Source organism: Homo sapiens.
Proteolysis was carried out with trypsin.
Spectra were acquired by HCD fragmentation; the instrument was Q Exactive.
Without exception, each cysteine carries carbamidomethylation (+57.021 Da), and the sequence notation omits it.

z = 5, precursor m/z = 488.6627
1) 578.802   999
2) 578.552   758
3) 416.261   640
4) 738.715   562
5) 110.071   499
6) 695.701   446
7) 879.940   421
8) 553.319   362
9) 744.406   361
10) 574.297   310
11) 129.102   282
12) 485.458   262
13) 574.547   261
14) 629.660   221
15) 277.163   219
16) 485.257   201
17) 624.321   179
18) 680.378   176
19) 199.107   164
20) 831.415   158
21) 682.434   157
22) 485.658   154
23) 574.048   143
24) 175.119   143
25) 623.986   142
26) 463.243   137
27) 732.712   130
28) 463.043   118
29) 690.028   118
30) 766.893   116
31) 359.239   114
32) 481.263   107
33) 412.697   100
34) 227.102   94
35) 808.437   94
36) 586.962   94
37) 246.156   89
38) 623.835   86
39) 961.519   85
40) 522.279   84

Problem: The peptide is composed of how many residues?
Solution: Its length is 22 residues.

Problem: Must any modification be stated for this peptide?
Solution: The answer is no.

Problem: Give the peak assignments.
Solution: y1 +R at 175.119; y2 +A at 246.156; y3 +L at 359.239; y4 +G at 416.261; y5 +H at 553.319; y5++ at 277.163; y9 at 961.519; y9++ at 481.263; y11++ +ER at 623.835; y12++ +L at 680.378; y14++ +GA at 744.406; y15++ +Q at 808.437; y19+++ at 695.701; y20+++ +E at 738.715; y21^5 +P at 463.043; b17+++ at 629.660; precursor-NH3^5 at 485.257; internal PE-CO at 199.107; internal PE at 227.102; imm(H) at 110.071; y21^5 isotope at 463.243; precursor-NH3^5 isotope at 485.458; precursor-NH3^5 2nd isotope at 485.658

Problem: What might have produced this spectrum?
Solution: KPESREPQGALERPPVDHGLAR, firm, 99%